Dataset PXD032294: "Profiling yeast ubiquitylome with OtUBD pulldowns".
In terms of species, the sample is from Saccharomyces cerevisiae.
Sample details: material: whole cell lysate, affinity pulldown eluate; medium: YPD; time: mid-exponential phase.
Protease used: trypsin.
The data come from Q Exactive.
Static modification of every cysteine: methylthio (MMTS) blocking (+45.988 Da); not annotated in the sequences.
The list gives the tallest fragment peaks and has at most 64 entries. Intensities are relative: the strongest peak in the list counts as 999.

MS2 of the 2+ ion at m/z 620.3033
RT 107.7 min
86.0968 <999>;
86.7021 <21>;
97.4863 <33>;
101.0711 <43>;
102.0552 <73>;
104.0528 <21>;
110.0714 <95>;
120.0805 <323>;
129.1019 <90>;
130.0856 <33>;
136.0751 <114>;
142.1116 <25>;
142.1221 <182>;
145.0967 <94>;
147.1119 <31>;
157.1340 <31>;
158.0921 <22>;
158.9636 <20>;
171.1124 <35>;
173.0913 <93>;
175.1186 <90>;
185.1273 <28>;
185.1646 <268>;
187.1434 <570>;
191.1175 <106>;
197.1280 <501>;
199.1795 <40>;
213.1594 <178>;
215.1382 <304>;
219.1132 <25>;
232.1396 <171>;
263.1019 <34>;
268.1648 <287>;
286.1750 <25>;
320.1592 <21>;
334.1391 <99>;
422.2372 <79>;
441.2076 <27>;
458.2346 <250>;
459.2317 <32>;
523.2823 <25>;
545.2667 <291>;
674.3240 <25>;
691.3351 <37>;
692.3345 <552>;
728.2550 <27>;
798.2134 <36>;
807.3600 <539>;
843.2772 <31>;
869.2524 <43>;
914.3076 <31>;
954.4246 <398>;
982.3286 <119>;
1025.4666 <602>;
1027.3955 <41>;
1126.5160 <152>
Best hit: ITAFDFSPEGR (prob. 0.99)
Modifications: none
Chemical formula: C56H82N14O18
Calculated mass: 1238.5932 Da
Precursor error: -0.9 ppm
Backbone bonds with an ion: 9 of 10
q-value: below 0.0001
From protein: U3 small nucleolar RNA-associated protein 21 (UTP21, Q06078)
Species: Saccharomyces cerevisiae
Precursor neutral mass: 1238.592 Da
Peak identities:
- 86.10: immonium L/I
- 102.06: immonium E
- 120.08: immonium F
- 145.10: int. TA-28
- 158.09: y1-17
- 173.09: int. TA
- 175.12: y1
- 187.14: a2
- 191.12: int. AF-28
- 197.13: b2-18
- 215.14: b2
- 219.11: int. AF
- 232.14: y2
- 263.10: int. FD
- 268.16: b3-18
- 286.18: b3
- 320.16: int. TAF
- 334.14: int. AFD
- 441.21: y4-17
- 458.23: y4
- 545.27: y5
- 674.32: y6-18
- 692.33: y6
- 807.36: y7
- 954.42: y8
- 1025.47: y9
- 1126.52: y10